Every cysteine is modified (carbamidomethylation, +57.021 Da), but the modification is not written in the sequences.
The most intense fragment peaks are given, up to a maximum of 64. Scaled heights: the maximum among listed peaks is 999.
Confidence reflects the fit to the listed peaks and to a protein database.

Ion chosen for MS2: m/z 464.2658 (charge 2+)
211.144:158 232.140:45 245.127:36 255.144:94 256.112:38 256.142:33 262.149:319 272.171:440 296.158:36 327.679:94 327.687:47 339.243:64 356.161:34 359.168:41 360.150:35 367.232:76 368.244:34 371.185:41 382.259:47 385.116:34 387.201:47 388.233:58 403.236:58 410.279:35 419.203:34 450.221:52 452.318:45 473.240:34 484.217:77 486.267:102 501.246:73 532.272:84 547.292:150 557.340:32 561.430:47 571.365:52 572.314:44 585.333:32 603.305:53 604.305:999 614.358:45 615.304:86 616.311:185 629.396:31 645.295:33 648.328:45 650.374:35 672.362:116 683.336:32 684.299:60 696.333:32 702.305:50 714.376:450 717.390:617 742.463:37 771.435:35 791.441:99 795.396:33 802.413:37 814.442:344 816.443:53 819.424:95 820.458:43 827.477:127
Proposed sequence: LPLGVAN[+0.9840]SR
Assignment confidence: 0.98
Modifications: deamidation on N7
Chemical formula: C40H70N12O13
Monoisotopic mass: 926.5185 Da
Matched intensity: 40%
Source protein: DNA gyrase subunit A (gyrA, A0A0H3C8L4)
Residues: 607-615
Measured neutral mass: 926.517 Da
Peak assignments:
* 604.305 = y6
* 717.390 = y7
* 814.442 = y8
* 262.149 = y2
* 211.144 = b2
* 367.232 = int PLGV
* 359.168 = y3-H2O
* 245.127 = y2-NH3
* 360.150 = y3-NH3

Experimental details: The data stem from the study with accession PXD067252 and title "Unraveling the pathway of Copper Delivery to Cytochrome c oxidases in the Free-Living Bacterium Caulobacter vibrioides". Species: Caulobacter vibrioides NA1000. The study examines how Caulobacter vibrioides delivers copper to its aa3-type and cbb3-type cytochrome c oxidases, including the roles of the FixI ATPase, the PccA chaperone, CtaG and the outer membrane receptor TccA. Label-free proteomics compared whole-cell proteomes of wild type and Cu-trafficking or oxidase mutants, and of cells grown aerobically or microaerobically in PYE medium. Sample conditions: strain: NA1000; material: whole cells. Proteins were proteolysed with trypsin. MS used: timsTOF Pro.